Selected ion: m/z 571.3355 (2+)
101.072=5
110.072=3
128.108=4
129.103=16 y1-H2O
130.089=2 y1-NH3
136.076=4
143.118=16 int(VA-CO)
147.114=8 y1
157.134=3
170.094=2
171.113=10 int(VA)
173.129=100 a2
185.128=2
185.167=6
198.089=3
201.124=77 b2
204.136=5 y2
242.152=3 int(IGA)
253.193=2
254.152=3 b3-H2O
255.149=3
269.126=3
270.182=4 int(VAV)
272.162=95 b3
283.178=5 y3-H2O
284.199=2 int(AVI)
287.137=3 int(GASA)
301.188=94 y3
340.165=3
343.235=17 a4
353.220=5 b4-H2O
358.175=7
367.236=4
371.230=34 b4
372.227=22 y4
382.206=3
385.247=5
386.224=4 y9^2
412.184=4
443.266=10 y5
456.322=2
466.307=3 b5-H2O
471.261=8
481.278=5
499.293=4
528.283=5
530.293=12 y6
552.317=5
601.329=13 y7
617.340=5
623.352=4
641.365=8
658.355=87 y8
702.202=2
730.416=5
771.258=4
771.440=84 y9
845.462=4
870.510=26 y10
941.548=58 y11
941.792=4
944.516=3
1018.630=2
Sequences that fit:
#1 TVAVIGASAAPGK [99%]
Matched intensity: 86% | Cleavages seen: 11 of 12 | Protein match: Acyl-CoA synthetase (C3Y92_09500, A0A4P6HLJ4) | Position in protein: 15-27

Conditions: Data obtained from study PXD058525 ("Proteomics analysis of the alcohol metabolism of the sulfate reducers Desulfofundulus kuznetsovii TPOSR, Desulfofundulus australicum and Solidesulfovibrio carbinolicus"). Experimental condition: material: cells; genotype: wild type; treatment: electron donor: methanol; dose: 20 mM; medium: sulfate basal medium with cobalt and vitamin B12; time: mid-exponential phase. Digested with trypsin. Mass spectrometer Orbitrap Exploris 480, fragmentation HCD.